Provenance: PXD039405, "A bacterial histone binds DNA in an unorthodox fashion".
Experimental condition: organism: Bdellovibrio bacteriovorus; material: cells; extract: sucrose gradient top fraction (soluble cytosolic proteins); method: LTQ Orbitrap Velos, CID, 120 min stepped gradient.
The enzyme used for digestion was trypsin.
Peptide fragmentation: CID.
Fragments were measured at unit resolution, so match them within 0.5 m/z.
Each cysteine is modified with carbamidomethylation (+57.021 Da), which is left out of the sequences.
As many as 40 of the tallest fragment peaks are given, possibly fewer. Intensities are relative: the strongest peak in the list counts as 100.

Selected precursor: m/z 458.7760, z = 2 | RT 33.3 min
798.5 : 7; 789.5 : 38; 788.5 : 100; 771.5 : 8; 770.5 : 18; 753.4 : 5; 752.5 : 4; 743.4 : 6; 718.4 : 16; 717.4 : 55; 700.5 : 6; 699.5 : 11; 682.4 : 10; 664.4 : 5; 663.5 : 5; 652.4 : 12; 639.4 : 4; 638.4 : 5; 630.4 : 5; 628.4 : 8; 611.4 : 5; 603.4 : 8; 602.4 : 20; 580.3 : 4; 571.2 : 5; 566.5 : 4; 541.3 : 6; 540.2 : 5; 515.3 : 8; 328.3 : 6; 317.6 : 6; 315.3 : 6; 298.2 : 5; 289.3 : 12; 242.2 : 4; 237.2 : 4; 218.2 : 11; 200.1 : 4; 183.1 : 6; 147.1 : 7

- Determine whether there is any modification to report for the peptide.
  No modification to report.

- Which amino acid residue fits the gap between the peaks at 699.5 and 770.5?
  For a gap of 71.0, the match is alanine (A), with residue mass 71.0.

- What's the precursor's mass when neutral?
  Take the m/z, subtract 1.00728, multiply what remains by 2, and you get 915.537 Da.

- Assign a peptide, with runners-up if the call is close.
  KADSLIAAK
Confidence in the match: 0.99

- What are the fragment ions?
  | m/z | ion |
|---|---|
| 147.1 | y1 |
| 218.2 | y2 |
| 289.3 | y3 |
| 602.4 | y6 |
| 717.4 | y7 |
| 788.5 | y8 |
| 315.3 | b3 |
| 628.4 | b6 |
| 699.5 | b7 |
| 770.5 | b8 |
| 183.1 | b2-NH3 |
| 298.2 | b3-NH3 |
| 611.4 | b6-NH3 |
| 682.4 | b7-NH3 |
| 752.5 | b8-H2O |
| 753.4 | b8-NH3 |
| 603.4 | y6 13C |
| 718.4 | y7 13C |
| 789.5 | y8 13C |